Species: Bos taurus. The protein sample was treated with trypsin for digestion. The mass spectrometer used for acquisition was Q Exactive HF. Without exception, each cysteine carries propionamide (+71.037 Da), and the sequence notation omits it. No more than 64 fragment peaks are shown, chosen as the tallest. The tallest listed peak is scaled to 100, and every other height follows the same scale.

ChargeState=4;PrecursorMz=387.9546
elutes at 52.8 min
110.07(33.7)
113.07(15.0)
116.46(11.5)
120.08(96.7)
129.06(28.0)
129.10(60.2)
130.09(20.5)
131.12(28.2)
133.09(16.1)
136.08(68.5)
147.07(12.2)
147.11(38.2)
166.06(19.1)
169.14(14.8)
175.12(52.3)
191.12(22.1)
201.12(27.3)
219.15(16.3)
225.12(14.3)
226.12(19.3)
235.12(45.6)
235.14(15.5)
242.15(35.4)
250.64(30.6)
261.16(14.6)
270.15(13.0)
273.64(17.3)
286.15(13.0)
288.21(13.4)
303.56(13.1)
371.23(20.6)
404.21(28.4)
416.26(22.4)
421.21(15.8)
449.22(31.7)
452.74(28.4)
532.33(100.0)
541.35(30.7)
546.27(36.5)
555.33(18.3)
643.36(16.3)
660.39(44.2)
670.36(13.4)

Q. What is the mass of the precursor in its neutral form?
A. 1547.789 Da, obtained as 4 × (m/z − 1.00728).

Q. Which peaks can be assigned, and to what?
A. immonium H 110.07 | immonium F 120.08 | y(1)-H2O 129.10 | y(1)-NH3 130.09 | immonium Y 136.08 | y(1) 147.11 | y(2) 261.16 | b(4)++ 273.64 | y(4)++ 286.15 | y(6)++ 404.21 | a(3) 421.21 | b(3) 449.22 | y(7)++ 452.74 | b(4) 546.27 | y(5) 670.36

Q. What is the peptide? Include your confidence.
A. YREPVPHVYFNK - 99%

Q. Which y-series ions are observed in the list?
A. y1, y2, y4, y5, y6 and y7.

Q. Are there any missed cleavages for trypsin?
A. Yes, 1: after R2.